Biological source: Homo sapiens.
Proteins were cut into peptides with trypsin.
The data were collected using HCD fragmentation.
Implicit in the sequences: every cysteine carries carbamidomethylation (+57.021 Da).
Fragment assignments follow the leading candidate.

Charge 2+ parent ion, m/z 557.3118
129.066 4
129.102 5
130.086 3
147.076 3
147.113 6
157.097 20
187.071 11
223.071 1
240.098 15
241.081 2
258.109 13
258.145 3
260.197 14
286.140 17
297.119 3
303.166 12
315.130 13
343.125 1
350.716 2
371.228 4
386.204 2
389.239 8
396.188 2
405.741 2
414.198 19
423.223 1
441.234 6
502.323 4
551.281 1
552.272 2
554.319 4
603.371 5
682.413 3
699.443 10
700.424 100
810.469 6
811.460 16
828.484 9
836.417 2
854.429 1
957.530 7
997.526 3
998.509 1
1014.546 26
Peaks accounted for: y1 +K 147.113, y2 +L 260.197, y3 +Q[+0.9840] 389.239, y4 +L 502.323, y5 +T 603.371, y6 +P 700.424, y6++ 350.716, y7 +Q 828.484, y8 +E 957.530, y9 +G 1014.546, b2 +VG 157.097, b3 +E 286.140, b4 +Q 414.198, b8 854.429, y1-NH3 130.086, y3-H2O 371.228, y6-H2O 682.413, y7-H2O 810.469, y7-NH3 811.460, y7-H2O++ 405.741, y9-NH3 997.526, b4-H2O 396.188, b8-H2O 836.417, a2 129.102, a3 258.145, a4 386.204, GE internal 187.071, EQ-H2O internal 240.098, EQ internal 258.109, GEQ-H2O internal 297.119, GEQ internal 315.130, PTLQ[+0.9840] internal 441.234, PTLQ[+0.9840]L internal 554.319
Putative peptide: VGEQPTLQ[+0.9840]LK (prob. 0.99)
Formula: C49H84N12O17 | Calculated mass: 1112.6077 Da | Error: +1.2 ppm | Matched intensity: 90% | Bond coverage: 9 of 9 | Source protein: Interleukin-36 gamma (IL36G, Q9NZH8) | Position in protein: 91-100 | Neutral mass: 1112.609 Da | Residues whose order the peaks leave open: none